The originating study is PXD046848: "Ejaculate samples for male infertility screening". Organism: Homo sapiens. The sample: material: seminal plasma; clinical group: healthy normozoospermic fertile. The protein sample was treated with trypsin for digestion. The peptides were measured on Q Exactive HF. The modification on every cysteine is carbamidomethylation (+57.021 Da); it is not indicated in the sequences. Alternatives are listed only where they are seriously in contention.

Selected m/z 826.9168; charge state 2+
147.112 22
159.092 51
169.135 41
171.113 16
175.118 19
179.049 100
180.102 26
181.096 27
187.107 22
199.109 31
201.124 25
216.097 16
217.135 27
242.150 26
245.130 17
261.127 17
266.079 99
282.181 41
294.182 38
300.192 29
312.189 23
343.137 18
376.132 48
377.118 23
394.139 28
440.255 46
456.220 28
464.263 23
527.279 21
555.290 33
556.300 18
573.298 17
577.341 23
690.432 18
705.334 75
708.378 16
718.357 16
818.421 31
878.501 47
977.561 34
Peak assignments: 179.049 = y1, 266.079 = y2, 705.334 = y6, 159.092 = imm W, 376.132 = y3-H2O, 282.181 = SLV-H2O internal, 294.182 = LPT-H2O internal, 555.290 = b5-H2O, 199.109 = PT internal, 818.421 = y7, 300.192 = SLV internal, 394.139 = y3, 181.096 = PT-H2O internal, 242.150 = IQ internal, 201.124 = SL internal, 312.189 = LPT internal, 377.118 = y3-NH3, 187.107 = b2, 527.279 = PTIQS internal, 573.298 = b5, 216.097 = QS internal, 171.113 = PT-CO internal
Suggested sequence: VSWSLVYLPTIQSC
Conf.: high, 99%
Formula: C76H117N17O22S; Precursor mass error: -5.4 ppm; Protein: Galectin-3-binding protein (LGALS3BP, Q08380); Position in protein: 476-489; Species: Homo sapiens; Measured neutral mass: 1651.819 Da; Cleavage: one end was not made by the enzyme